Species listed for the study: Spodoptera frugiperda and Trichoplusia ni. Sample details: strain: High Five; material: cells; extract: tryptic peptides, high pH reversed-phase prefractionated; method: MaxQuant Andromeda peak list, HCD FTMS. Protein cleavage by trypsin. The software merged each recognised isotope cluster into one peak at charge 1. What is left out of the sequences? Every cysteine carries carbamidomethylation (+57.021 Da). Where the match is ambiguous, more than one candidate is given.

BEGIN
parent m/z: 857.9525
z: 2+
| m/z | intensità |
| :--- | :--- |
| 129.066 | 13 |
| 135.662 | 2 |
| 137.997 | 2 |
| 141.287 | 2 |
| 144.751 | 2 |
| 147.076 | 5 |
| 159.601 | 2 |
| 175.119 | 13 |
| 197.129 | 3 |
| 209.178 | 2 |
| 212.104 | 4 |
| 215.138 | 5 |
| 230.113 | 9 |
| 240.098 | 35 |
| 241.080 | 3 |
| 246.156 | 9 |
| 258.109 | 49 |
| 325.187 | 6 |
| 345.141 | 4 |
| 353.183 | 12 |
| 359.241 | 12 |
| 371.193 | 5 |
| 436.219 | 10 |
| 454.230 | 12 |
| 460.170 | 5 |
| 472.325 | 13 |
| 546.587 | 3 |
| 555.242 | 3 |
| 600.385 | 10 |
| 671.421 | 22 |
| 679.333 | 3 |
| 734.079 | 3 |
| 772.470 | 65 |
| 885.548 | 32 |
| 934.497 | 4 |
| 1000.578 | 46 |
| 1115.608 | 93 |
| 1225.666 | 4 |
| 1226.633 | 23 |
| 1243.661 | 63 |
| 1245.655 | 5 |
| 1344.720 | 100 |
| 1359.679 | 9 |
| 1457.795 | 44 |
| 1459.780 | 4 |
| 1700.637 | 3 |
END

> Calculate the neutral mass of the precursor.
It comes to 1713.890 Da, via (m/z − 1.00728) × 2.

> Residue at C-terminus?
Residue: arginine (R).

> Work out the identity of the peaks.
- 175.119: y1
- 246.156: y2
- 359.241: y3
- 472.325: y4
- 600.385: y5
- 671.421: y6
- 772.470: y7
- 885.548: y8
- 1000.578: y9
- 1115.608: y10
- 1243.661: y11
- 1344.720: y12
- 1457.795: y13
- 258.109: b2
- 371.193: b3
- 1225.666: y11-H2O
- 1226.633: y11-NH3
- 240.098: b2-H2O
- 241.080: b2-NH3
- 353.183: b3-H2O
- 454.230: b4-H2O
- 230.113: a2
- 197.129: int. LT-H2O
- 215.138: int. LT
- 345.141: int. TQD
- 460.170: int. TQDD

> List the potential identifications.
EQLTQDDITAQLLAR 99%

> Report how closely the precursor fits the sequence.
The m/z calculates to 857.9521, so the error is +0.4 ppm.

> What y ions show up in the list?
y1, y2, y3, y4, y5, y6, y7, y8, y9, y10, y11, y12 and y13.